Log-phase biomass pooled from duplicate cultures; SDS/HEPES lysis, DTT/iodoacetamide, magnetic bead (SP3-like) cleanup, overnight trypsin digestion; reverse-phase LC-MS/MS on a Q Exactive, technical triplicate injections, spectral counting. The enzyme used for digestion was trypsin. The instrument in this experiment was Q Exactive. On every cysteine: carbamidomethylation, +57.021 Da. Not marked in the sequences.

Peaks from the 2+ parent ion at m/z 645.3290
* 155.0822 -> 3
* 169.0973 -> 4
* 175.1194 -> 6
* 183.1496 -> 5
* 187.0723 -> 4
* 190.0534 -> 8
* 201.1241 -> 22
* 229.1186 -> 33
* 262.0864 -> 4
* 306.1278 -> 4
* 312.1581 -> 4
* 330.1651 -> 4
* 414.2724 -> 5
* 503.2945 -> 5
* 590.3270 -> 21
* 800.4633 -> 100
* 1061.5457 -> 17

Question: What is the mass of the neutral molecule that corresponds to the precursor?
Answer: M = (m/z − 1.00728) × 2 = 1288.643 Da.

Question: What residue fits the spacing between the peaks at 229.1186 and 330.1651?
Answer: Measured gap 101.0465 versus residue mass 101.0477: a match to threonine (T).

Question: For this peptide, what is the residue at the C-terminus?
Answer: Arginine, i.e. R.

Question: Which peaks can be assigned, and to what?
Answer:
800.4633 → y8
229.1186 → b2
201.1241 → a2
590.3270 → y6
1061.5457 → y10
175.1194 → y1
503.2945 → y5
330.1651 → b3
312.1581 → b3-H2O
262.0864 → int TC

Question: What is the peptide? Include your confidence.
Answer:
- VETCPISGTVAR, firm, 99%

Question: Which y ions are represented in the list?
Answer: y1, y5, y6, y8 and y10.

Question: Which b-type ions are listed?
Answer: b2 and b3.

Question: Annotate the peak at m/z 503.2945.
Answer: m/z 503.2945 is y5: the last 5 residues (GTVAR), charge 1+.